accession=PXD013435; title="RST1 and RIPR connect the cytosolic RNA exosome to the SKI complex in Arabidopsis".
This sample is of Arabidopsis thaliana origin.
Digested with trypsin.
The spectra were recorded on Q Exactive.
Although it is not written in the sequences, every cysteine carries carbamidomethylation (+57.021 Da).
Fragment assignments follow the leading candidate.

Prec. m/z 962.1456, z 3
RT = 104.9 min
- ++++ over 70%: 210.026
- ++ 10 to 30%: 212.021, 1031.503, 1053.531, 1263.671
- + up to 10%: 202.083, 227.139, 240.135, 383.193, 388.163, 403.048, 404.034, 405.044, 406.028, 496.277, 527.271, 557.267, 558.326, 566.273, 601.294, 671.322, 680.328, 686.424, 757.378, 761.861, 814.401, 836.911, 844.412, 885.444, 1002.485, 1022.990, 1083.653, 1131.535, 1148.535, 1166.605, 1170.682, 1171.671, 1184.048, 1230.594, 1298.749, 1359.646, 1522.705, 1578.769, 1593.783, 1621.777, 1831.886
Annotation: 814.401: y(8), 885.444: y(9), 1053.531: y(11), 527.271: y(11)++, 1166.605: y(12), 1263.671: y(13), 601.294: b(5), 757.378: b(7), 844.412: b(8), 1002.485: b(10), 1131.535: b(11), 566.273: b(11)++, 1230.594: b(12), 1359.646: b(13), 680.328: b(13)++, 1522.705: b(14), 761.861: b(14)++, 1621.777: b(15), 1831.886: b(17), 557.267: b(11)-H2O++, 671.322: b(13)-H2O++, 1593.783: a(15), 240.135: PAA internal
Best match: RLESN[Deamidated]GVSGTEVEYVPLPAAPSTNPGNK (85%)
Mods: deamidation on N5
Precursor error: -3.5 ppm
Intensity explained: 36%
Bond coverage: 13 of 27
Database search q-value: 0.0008
Neutral mass: 2883.415 Da
Stretches of unproven order: R1-N5, G6-V7, G9-T10, P18-A19, P21-K28